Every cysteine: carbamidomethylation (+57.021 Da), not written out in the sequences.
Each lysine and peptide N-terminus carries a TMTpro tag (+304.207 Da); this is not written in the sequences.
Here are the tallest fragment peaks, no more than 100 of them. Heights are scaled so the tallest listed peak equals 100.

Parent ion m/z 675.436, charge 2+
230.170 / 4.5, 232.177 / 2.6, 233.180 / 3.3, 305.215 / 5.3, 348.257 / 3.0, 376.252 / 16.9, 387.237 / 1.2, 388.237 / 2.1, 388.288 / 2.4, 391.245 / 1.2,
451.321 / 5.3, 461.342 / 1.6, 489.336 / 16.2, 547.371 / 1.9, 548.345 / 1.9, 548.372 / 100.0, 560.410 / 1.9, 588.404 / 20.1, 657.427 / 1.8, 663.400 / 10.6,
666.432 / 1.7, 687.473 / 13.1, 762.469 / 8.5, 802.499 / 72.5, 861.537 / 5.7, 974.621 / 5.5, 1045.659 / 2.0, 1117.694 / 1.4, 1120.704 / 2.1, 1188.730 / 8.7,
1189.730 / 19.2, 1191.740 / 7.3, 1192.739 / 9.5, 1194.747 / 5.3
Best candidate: ALVVDPK (almost certain, 99%)
Modified residues: only the fixed ones | Molecular formula: C50[13C]14H110N10[15N]4O16 | Calculated monoisotopic mass: 1348.8575 Da | Explained intensity: 79% | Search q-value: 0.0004 | Neutral mass: 1348.857 Da | Cleavage: one end was not made by the enzyme
Peak labels: 548.372: y2, 802.499: b5, 588.404: b3, 376.252: b1, 489.336: b2, 687.473: b4, 663.400: y3, 762.469: y4, 861.537: y5, 974.621: y6, 305.215: tag ion, 451.321: y1, 348.257: a1, 560.410: a3, 666.432: p-18(2+), 461.342: a2

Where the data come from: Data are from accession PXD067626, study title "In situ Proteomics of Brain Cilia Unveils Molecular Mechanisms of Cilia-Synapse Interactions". The biological material was derived from Mus musculus. Sample conditions: extract: streptavidin-enriched biotinylated proteins; fraction: fraction 7. The proteins had been digested by trypsin. For these spectra the fragmentation method was HCD.